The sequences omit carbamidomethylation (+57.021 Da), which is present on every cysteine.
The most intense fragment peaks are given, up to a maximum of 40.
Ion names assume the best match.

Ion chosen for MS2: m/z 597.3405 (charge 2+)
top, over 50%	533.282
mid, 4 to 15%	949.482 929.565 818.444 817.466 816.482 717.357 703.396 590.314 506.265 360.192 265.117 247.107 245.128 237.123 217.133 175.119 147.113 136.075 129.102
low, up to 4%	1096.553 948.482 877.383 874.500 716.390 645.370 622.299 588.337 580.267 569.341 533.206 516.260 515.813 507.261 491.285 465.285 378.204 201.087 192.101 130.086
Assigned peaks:
147.113 y1 +K
590.314 y5
703.396 y6 +L
816.482 y7 +L
929.565 y8 +L
465.285 y8++
515.813 y9++ +T
265.117 b2 +YT
378.204 b3 +L
491.285 b4 +L
129.102 y1-H2O
130.086 y1-NH3
516.260 y4-NH3
247.107 b2-H2O
360.192 b3-H2O
237.123 a2
588.337 p-H2O++
136.075 imm Y
What it could be:
1. YTLLLGKEEK, probability 0.99
Chemical formula: C55H92N12O17 | Theoretical neutral mass: 1192.6703 Da | Precursor error: -3.3 ppm | Explained intensity: 35% | Bonds covered: 6 of 9 | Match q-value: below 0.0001 | Protein: Nucleolar protein 11 isoform X5 (Nol11, A0A9J7GB79) | Position in protein: 201-210 | Species: Cricetulus griseus | Precursor neutral mass: 1192.666 Da | Order not fixed by the main ion series: G6-E9

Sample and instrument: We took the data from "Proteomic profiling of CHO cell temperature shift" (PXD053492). Species sampled: Cricetulus griseus. Sample details: strain: CHO-K1 (monoclonal antibody producing); material: cells; medium: SFM-II; treatment: 37 °C (no shift). Proteins were cut into peptides with trypsin. Instrument and fragmentation method: Orbitrap Eclipse, HCD.